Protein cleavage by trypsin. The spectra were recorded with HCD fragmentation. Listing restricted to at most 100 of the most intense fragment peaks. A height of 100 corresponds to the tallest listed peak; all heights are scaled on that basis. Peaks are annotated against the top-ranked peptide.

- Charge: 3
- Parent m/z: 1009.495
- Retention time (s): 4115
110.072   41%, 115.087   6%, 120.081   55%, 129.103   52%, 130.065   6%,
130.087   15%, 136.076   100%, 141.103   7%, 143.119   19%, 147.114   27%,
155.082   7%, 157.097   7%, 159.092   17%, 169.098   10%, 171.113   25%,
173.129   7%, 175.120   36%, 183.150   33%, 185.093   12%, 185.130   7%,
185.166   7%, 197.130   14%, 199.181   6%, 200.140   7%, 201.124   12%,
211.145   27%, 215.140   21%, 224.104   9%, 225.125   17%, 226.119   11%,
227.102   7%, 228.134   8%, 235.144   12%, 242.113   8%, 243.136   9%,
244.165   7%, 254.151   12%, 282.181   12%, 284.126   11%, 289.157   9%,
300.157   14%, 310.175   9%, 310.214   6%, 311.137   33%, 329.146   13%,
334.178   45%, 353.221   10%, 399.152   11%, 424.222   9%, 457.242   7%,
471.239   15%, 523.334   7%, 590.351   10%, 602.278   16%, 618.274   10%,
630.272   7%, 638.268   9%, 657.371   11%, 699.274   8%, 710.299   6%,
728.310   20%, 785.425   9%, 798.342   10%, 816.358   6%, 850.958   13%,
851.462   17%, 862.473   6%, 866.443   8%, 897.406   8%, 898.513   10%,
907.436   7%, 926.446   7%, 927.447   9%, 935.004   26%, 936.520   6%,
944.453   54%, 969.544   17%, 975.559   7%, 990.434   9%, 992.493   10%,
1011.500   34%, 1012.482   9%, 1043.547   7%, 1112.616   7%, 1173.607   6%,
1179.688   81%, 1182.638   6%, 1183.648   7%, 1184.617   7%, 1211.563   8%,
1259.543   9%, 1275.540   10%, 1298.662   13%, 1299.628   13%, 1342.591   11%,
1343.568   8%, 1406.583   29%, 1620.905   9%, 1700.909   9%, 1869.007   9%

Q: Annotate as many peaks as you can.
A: 147.114 -> y(1), 310.175 -> y(2), 457.242 -> y(3), 657.371 -> y(5), 785.425 -> y(6), 898.513 -> y(7), 969.544 -> y(8), 1179.688 -> y(10), 590.351 -> y(10)++, 1620.905 -> y(15), 171.113 -> b(2), 334.178 -> b(3), 471.239 -> b(4), 602.278 -> b(5), 1259.543 -> b(11), 630.272 -> b(11)++, 1406.583 -> b(12), 129.103 -> y(1)-H2O, 130.087 -> y(1)-NH3, 143.119 -> a(2), 224.104 -> int PSG-H2O, 242.113 -> int PSG, 282.181 -> int PLA, 300.157 -> int PTT, 329.146 -> int PSGS, 424.222 -> int LFY, 110.072 -> imm(H), 120.081 -> imm(F), 136.076 -> imm(Y)

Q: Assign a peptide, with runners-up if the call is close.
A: AVYHMPTTENDM[Oxidation]PSGSIPLALQSLFYK 85%; alternatively AVYHM[Oxidation]PTTENDMPSGSIPLALQSLFYK 15%
The peaks do not settle the modification site.

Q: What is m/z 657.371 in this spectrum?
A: m/z 657.371, ion y(5), the last 5 residues (SLFYK), charge 1+.

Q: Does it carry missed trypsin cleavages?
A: No.

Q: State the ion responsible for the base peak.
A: The ion observed at m/z 136.076 is imm(Y). It represents the immonium ion of tyrosine.

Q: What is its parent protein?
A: ubiquitinyl hydrolase 1 (LOC123110922, A0A3B6LID4), residues 236 to 262 (shared; other genes: 15).